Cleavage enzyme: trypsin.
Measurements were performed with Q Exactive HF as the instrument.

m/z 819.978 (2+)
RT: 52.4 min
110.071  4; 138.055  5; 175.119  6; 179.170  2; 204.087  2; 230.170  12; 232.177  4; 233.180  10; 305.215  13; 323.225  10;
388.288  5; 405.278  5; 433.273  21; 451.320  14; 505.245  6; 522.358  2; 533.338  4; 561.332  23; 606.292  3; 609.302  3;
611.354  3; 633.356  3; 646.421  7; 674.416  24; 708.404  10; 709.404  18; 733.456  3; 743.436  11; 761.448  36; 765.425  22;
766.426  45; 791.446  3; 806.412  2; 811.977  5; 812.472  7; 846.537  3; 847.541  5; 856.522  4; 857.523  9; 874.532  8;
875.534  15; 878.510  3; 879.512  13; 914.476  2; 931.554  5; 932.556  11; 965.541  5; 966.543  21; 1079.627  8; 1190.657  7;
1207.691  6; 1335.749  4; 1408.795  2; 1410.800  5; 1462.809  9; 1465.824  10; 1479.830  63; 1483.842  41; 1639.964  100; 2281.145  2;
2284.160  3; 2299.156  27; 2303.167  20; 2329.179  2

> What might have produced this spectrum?
[+304.2071]-QQLSIGPC[+57.0215]K[+304.2071]
Probability: 0.99

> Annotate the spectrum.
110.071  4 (none); 138.055  5 (none); 175.119  6 (none); 179.170  2 (none); 204.087  2 (none); 230.170  12 (none); 232.177  4 (none); 233.180  10 (none); 305.215  13 (tag ion); 323.225  10 (none);
388.288  5 (none); 405.278  5 (a1); 433.273  21 (b1); 451.320  14 (y1); 505.245  6 (none); 522.358  2 (none); 533.338  4 (a2); 561.332  23 (b2); 606.292  3 (none); 609.302  3 (none);
611.354  3 (y2); 633.356  3 (none); 646.421  7 (a3); 674.416  24 (b3); 708.404  10 (y3); 709.404  18 (none); 733.456  3 (a4); 743.436  11 (b4-18); 761.448  36 (b4); 765.425  22 (y4);
766.426  45 (none); 791.446  3 (none); 806.412  2 (none); 811.977  5 (none); 812.472  7 (none); 846.537  3 (a5); 847.541  5 (none); 856.522  4 (b5-18); 857.523  9 (none); 874.532  8 (b5);
875.534  15 (none); 878.510  3 (y5); 879.512  13 (none); 914.476  2 (none); 931.554  5 (b6); 932.556  11 (none); 965.541  5 (y6); 966.543  21 (none); 1079.627  8 (none); 1190.657  7 (none);
1207.691  6 (none); 1335.749  4 (none); 1408.795  2 (none); 1410.800  5 (none); 1462.809  9 (none); 1465.824  10 (none); 1479.830  63 (none); 1483.842  41 (none); 1639.964  100 (none); 2281.145  2 (none);
2284.160  3 (none); 2299.156  27 (none); 2303.167  20 (none); 2329.179  2 (none)